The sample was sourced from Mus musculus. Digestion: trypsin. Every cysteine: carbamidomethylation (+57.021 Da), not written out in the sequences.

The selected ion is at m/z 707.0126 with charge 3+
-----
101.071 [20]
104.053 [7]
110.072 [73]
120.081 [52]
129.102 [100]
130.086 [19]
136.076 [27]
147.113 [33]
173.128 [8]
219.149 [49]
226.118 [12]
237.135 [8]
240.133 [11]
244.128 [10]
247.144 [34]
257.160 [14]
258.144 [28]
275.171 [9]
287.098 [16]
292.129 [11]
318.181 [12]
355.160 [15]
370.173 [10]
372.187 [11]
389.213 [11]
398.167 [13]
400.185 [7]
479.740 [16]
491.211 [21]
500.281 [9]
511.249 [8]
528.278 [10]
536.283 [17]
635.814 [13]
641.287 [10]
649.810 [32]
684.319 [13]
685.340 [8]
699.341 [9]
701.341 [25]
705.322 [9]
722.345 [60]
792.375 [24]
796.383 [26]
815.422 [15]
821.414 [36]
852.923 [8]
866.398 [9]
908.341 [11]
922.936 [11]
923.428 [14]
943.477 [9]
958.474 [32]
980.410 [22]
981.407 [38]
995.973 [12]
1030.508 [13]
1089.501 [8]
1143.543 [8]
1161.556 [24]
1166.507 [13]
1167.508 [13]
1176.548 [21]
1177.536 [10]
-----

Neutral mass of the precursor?
Neutral mass: 2118.016 Da; formula: (m/z − 1.00728) × 3.

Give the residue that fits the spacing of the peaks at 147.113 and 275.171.
The interval measures 128.058 and matches glutamine (Q), residue mass 128.059.

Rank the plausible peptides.
KDGNISSIQSMHVGEFNQK (99%)

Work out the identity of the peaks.
101.07	Q immonium
104.05	M immonium
110.07	H immonium
120.08	F immonium
129.10	y1-H2O
130.09	y1-NH3
147.11	y1
226.12	b2-H2O
237.14	int HV
244.13	b2
257.16	y2-H2O
258.14	y2-NH3
275.17	y2
287.10	int DGN
372.19	y3-NH3
389.21	y3
398.17	b4-NH3
400.19	int DGNI
479.74	y8^2
500.28	a5
511.25	b5-NH3
528.28	b5
536.28	y4
641.29	b12-NH3^2
649.81	b12^2
684.32	b7-H2O
699.34	b13^2
701.34	precursor-NH3^3
705.32	y6-NH3
722.35	y6
792.38	b15^2
796.38	y14^2
815.42	b8
821.41	y7
852.92	y15^2
922.94	b17^2
943.48	b9
958.47	y8
995.97	y18^2
1030.51	b10
1089.50	y9
1143.54	b11-H2O
1161.56	b11
1176.55	y10

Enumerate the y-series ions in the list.
y1, y2, y3, y4, y6, y7, y8, y9, y10, y14, y15 and y18.

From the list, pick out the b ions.
b2, b5, b8, b9, b10, b11, b12, b13, b15 and b17.

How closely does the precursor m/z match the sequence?
The m/z calculates to 707.0127, so the error is -0.2 ppm.